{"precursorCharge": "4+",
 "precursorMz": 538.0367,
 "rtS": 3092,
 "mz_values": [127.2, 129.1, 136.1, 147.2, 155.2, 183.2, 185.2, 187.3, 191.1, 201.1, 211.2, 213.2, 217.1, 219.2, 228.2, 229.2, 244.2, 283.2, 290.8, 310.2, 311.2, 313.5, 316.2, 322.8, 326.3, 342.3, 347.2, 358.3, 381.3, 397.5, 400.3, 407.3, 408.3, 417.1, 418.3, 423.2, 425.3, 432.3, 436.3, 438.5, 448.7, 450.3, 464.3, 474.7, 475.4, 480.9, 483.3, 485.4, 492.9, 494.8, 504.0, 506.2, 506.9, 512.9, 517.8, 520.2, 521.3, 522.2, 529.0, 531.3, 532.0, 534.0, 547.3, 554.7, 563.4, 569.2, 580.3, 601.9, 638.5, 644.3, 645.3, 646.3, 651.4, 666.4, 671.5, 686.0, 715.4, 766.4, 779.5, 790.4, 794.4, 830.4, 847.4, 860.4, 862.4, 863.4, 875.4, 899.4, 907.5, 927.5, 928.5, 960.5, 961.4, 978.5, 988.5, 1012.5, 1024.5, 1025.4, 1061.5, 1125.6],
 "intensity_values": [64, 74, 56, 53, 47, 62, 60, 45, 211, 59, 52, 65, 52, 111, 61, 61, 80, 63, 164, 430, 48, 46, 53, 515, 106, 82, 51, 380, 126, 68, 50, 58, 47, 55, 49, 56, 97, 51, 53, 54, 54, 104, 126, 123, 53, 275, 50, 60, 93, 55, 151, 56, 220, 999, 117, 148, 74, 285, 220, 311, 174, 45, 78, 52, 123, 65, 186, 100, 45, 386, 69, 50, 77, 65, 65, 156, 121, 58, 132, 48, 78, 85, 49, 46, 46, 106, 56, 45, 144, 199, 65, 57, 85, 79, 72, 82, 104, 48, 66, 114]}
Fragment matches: {"129.1": "y(1)-H2O", "147.2": "y(1)", "191.1": "a(2)", "219.2": "b(2)", "244.2": "y(2)", "322.8": "y(5) 2+", "342.3": "y(9) 3+", "347.2": "b(3)", "358.3": "y(6) 2+", "400.3": "y(3)", "450.3": "b(8) 2+", "464.3": "y(8) 2+", "504.0": "y(9)-H2O 2+", "506.9": "b(9) 2+", "512.9": "y(9) 2+", "547.3": "y(4)", "563.4": "b(10) 2+", "601.9": "y(16) 3+", "644.3": "y(5)", "645.3": "y(5) M+1", "715.4": "y(6)", "830.4": "y(7)", "875.4": "b(16) 2+", "899.4": "b(8)", "927.5": "y(8)", "928.5": "y(8) M+1", "1012.5": "b(9)", "1024.5": "y(9)", "1025.4": "y(9) M+1", "1125.6": "b(10)"}
Interpretation: M(ox)AQGERPLILPPDAPM(ox)RPK
Probability: 0.99
Bond coverage: 13 of 18

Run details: Origin (species): Salmonella phage SPN3US. Recorded for this sample: material: cells; medium: M9CA medium with glucose. Protein digestion was performed with trypsin. Spectra from Orbitrap Fusion Lumos. Fragments were measured at unit resolution, so match them within 0.5 m/z.